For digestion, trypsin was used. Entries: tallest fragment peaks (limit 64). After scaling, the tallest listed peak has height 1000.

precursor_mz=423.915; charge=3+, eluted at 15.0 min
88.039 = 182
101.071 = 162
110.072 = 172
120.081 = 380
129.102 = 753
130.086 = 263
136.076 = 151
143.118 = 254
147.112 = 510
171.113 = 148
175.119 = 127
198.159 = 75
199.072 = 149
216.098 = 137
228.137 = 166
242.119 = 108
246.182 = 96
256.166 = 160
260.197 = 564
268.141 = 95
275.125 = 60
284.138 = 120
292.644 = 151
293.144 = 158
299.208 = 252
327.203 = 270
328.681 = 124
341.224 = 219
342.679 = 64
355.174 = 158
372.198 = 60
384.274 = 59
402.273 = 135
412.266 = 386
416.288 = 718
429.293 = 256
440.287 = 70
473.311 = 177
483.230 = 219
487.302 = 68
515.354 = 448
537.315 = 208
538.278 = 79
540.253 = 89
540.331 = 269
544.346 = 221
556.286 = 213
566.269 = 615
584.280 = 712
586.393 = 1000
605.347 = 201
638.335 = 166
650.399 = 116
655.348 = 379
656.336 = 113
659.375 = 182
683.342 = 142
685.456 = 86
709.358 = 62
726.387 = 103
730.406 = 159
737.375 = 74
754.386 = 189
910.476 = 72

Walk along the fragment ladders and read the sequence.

Given a precursor m/z of 423.915 and a charge of 3+, the neutral mass equals 1268.723 Da.

y ladder from the C-terminus, baseline water + proton = 19.018:
y1 147.112: +128.094 = K
y2 246.182: +99.070 = V
y 402.273: +156.091 = a gap that may be R, or G + V (this step gives no order)
y 473.311: +71.038 = A
y 544.346: +71.035 = A
y 659.375: +115.029 = D
y 730.406: +71.031 = A
Intact peptide (MH+) less the final y ion: 539.32 = an unread stretch

Take a proton (1.007) as the start and read the b series from the N-terminus:
b 341.224: +340.217 = an unread stretch
b 412.266: +71.042 = A
b 540.331: +128.065 = Q
b 726.387: +186.056 = a gap that may be A + D, or E + G (this step gives no order)

Reading, N- to C-terminus: [gap 340.217]AQADAA[gap 156.091]VK (unresolved stretches are given as masses).

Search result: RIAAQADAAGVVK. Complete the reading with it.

The gap of 340.217 is RIA, calculated 340.222.
The gap of 156.091 is GV, calculated 156.090.
The whole peptide comes to 1268.720 Da, against 1268.723 measured.

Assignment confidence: 0.99
Fragment matches: {"immonium D": 88.039, "immonium Q": 101.071, "y1-H2O": 129.102, "y1-NH3": 130.086, "y1": 147.112, "y2": 246.182, "b3": 341.224, "a4": 384.274, "y4": 402.273, "b4": 412.266, "y5": 473.311, "b5": 540.331, "y6": 544.346, "y7": 659.375, "b7-NH3": 709.358, "b7": 726.387, "y8": 730.406}